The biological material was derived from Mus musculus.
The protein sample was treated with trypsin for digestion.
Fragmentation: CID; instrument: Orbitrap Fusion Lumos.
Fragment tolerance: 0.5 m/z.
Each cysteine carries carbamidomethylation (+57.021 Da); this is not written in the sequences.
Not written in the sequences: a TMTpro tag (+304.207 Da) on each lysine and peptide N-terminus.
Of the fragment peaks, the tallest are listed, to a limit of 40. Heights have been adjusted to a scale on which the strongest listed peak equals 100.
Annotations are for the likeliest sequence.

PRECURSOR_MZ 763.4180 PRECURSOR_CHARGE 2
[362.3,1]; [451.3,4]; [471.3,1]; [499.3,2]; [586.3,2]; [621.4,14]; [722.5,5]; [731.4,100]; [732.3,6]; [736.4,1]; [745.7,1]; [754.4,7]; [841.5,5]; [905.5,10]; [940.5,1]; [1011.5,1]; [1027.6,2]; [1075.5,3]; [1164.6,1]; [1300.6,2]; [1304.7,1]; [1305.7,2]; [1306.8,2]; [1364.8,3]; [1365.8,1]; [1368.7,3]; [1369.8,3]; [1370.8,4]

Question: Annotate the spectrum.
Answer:
451.3,y1
471.3,a2
499.3,b2
586.3,b3
621.4,y3
754.4,p-H2O^2
905.5,b6
1075.5,b8

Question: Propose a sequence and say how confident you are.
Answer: GHSGM[Oxidation]DGLK
Match probability: 0.99

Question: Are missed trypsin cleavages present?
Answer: None present.

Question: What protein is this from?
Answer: Collagen alpha-2(I) chain (Col1a2, Q01149), residues 187 to 195.

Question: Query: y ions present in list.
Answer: y1 and y3.

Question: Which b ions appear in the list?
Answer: b2, b3, b6 and b8.